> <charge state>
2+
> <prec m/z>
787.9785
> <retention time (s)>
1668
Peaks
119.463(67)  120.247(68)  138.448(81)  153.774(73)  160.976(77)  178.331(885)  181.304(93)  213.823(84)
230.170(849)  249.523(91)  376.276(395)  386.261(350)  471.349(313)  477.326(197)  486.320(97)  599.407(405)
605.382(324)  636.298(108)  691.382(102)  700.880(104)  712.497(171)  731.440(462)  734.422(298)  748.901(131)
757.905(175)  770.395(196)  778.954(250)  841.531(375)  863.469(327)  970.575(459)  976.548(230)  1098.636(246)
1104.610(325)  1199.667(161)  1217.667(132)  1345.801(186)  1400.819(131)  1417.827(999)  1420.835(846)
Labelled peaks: 376.276 = y1; 477.326 = y2; 605.382 = y3; 734.422 = y4; 863.469 = y5; 976.548 = y6; 1104.610 = y7; 731.440 = y8^2; 471.349 = b2; 599.407 = b3; 712.497 = b4; 841.531 = b5; 970.575 = b6; 1098.636 = b7; 1199.667 = b8; 486.320 = internal K[TMT6plex]Q; 230.170 = whole tag
What it could be:
1. LK[TMT6plex]QIEEQTK[TMT6plex] (high, 99%)
Modified residues: a TMT 6/10/11-plex tag on K2 and a TMT 6/10/11-plex tag on K9; Calculated monoisotopic mass: 1573.9445 Da; Cleavages seen: 8 of 8; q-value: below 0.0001; From protein: Moesin (MSN, P26038); Taxon: Homo sapiens; Precursor neutral mass: 1573.942 Da

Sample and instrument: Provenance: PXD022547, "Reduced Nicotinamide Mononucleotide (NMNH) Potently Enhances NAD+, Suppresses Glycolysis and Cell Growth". Material from Homo sapiens was analysed. Proteins were cut into peptides with trypsin. Spectra from Orbitrap Fusion Lumos, fragmentation method HCD.